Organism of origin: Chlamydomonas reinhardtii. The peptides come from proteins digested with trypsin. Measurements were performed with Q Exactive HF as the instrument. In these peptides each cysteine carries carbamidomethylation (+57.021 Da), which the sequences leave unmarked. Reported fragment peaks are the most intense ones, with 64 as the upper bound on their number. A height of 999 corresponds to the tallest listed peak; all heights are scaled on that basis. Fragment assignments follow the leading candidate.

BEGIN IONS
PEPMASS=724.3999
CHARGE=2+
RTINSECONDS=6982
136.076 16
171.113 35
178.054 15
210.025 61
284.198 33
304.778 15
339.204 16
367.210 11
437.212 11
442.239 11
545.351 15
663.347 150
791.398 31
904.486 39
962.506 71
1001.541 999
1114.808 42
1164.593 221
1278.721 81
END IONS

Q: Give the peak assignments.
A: 663.347 is y5 | 791.398 is y6 +Q | 904.486 is y7 +L | 1001.541 is y8 +P | 1164.593 is y9 +Y | 171.113 is b2 +AV | 284.198 is b3 +L | 339.204 is int PLQ | 136.076 is immonium Y

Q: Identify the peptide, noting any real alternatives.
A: {"AVLYPLQPLYDR": "99%"}

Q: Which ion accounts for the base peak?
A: At m/z 1001.541 the ion is y8, which denotes the last 8 residues (PLQPLYDR), charge 1+.

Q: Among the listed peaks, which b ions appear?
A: b2 and b3.

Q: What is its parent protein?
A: EF-hand domain-containing protein (CHLRE_08g375200v5, A0A2K3DHN4), residues 168 to 179.